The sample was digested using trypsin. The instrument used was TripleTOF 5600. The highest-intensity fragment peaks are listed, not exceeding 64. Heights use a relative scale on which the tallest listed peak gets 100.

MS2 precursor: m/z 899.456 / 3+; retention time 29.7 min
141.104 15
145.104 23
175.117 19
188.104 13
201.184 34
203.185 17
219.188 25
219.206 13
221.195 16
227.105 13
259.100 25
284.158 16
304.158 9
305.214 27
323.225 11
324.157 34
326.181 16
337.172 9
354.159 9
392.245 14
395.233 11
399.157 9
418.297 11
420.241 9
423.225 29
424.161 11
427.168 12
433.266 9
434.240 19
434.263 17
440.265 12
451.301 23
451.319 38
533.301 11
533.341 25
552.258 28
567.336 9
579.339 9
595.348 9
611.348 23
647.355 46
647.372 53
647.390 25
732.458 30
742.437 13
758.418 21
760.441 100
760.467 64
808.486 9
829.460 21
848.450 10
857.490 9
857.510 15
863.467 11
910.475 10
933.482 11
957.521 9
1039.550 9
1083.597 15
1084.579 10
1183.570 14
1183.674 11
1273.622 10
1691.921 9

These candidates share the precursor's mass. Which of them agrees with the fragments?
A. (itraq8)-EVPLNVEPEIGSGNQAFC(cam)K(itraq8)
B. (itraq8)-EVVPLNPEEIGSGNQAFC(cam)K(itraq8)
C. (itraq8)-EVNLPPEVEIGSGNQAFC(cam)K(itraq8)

Answer: C
b and y ions matched to peaks: 8 for A, 7 for B and 11 for C.

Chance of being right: 99%
Fragment assignments: 259.100 is internal SGN, 305.214 is whole tag, 324.157 is internal PPE, 423.225 is internal PPEV, 434.263 is b1, 451.319 is y1, 533.341 is b2, 611.348 is y2, 647.372 is b3, 732.458 is a4, 742.437 is b4-18, 758.418 is y3, 760.441 is b4, 829.460 is y4, 857.510 is b5, 957.521 is y5, 1083.597 is b7